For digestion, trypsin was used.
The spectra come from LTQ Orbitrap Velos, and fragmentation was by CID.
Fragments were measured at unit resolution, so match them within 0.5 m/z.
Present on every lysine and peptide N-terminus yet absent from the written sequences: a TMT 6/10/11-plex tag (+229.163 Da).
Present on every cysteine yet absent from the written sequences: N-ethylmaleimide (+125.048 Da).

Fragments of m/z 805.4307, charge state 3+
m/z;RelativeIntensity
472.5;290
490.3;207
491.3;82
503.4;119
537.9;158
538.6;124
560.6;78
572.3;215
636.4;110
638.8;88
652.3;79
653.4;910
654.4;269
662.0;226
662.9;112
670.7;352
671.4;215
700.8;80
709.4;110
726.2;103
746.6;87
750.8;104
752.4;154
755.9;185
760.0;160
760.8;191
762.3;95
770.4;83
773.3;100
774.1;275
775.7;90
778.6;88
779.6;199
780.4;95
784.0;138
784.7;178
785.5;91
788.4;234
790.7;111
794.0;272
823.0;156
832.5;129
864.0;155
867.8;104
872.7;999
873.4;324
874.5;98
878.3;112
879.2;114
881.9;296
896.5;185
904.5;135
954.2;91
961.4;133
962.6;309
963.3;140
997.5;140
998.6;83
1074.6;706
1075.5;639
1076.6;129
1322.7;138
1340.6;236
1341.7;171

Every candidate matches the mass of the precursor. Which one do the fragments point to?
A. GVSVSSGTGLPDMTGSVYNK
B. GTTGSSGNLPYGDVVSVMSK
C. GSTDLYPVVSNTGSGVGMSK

Choice A (GVSVSSGTGLPDMTGSVYNK). b and y ions matched in the spectrum: 14 for A, 5 for B and 3 for C.

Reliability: 99%
Assigned peaks: y2 (490.3), y3 (653.4), y4 (752.4), y6 (896.5), y7 (997.5), y10 (1340.6), y10^2 (670.7), y12^2 (755.9), b4 (572.3), b8 (904.5), b9 (961.4), b10 (1074.6), b10^2 (537.9), b13^2 (709.4), b14^2 (760.0), b15^2 (788.4), b16-H2O^2 (823.0), b17-H2O^2 (872.7), y17-H2O^2 or b18^2 (962.6), y2 13C (491.3), y3 13C (654.4), y7 13C (998.6), y10 13C (1341.7)